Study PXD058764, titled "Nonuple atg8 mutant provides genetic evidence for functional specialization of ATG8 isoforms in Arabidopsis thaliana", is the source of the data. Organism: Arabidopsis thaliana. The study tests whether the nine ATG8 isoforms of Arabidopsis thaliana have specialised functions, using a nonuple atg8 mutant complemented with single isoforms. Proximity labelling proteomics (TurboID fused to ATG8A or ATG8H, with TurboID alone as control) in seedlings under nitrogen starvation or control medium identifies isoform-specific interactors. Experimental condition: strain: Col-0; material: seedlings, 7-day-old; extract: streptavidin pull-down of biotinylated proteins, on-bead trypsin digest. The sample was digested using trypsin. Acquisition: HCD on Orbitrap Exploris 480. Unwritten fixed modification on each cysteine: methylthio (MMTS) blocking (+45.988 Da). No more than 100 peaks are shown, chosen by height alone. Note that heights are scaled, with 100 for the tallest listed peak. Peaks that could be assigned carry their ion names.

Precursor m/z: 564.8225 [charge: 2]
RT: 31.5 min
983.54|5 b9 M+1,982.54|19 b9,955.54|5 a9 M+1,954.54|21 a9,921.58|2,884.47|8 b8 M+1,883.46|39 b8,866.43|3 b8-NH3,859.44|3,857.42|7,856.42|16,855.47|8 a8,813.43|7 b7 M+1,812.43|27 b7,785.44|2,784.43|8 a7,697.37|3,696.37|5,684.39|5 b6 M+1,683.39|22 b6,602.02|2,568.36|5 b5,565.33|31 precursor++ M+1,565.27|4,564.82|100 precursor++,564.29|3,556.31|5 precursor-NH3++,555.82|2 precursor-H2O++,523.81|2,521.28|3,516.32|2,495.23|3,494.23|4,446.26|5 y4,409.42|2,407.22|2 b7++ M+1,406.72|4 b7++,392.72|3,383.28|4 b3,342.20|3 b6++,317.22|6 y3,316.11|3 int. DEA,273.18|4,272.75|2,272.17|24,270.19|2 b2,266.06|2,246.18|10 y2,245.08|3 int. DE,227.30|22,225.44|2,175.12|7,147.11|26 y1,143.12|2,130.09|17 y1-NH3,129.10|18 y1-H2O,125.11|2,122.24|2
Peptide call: RIIGQDEAVK
Confidence in the match: 0.99
Theoretical neutral mass: 1127.6299 Da; Mass error: +0.5 ppm; Explained intensity: 76%; Cleavages seen: 7 of 9; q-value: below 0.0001; Taxon: Arabidopsis thaliana; Neutral mass: 1127.630 Da; Order not shown by the fragments: R1-I2, G4-Q5